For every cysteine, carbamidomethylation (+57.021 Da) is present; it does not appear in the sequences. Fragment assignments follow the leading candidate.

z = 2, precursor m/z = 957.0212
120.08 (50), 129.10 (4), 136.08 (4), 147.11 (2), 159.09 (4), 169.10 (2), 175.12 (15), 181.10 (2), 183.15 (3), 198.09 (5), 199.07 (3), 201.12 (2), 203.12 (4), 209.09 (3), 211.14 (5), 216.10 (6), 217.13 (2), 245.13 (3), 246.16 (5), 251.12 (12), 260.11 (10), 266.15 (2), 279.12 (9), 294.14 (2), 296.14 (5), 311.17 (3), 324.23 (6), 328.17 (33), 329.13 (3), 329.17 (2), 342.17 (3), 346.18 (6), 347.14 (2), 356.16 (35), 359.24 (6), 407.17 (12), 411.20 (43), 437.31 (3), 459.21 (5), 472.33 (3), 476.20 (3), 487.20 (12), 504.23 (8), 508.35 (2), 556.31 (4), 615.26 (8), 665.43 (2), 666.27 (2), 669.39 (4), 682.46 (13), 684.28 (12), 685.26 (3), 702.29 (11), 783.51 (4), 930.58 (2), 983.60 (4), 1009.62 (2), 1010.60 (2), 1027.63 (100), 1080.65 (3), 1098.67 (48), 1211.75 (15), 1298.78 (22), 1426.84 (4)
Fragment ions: 175.12 [y1 +R], 246.16 [y2 +A], 359.24 [y3 +L], 472.33 [y4 +I], 682.46 [y6 +PI], 783.51 [y7 +T], 930.58 [y8 +F], 1027.63 [y9 +P], 1098.67 [y10 +A], 1211.75 [y11 +L], 1298.78 [y12 +S], 1426.84 [y13 +Q], 209.09 [b2 +[Gln->pyro-Glu]-QP], 356.16 [b3 +F], 487.20 [b4 +M], 615.26 [b5 +Q], 702.29 [b6 +S], 665.43 [y6-NH3], 1009.62 [y9-H2O], 1010.60 [y9-NH3], 1080.65 [y10-H2O], 684.28 [b6-H2O], 685.26 [b6-NH3], 181.10 [a2], 328.17 [a3], 169.10 [AP internal], 183.15 [PI-CO internal], 198.09 [QS-H2O internal], 201.12 [SL internal], 211.14 [PI internal], 216.10 [QS internal], 217.13 [PF-CO internal], 245.13 [PF internal], 251.12 [FM-CO internal], 260.11 [MQ internal], 279.12 [FM internal], 324.23 [PII internal], 329.13 [MQS-H2O internal], 346.18 [PFT internal], 347.14 [MQS internal], 407.17 [FMQ internal], 437.31 [PIIL internal], 504.23 [PFMQ internal], 508.35 [PIILA internal], 556.31 [PFTPI internal], 669.39 [PFTPII internal], 120.08 [immonium F]
Sequence: [Gln->pyro-Glu]-QPFMQSLAPFTPIILAR
P(correct): 0.99
PTMs: cyclisation to pyroglutamate on the N-terminus
Formula: C91H141N21O22S
Calculated mass: 1912.0281 Da
Precursor error: -0.1 ppm
Matched intensity: 85%
Bonds covered: 14 of 16

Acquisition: Digest: trypsin. Instrument | Q Exactive.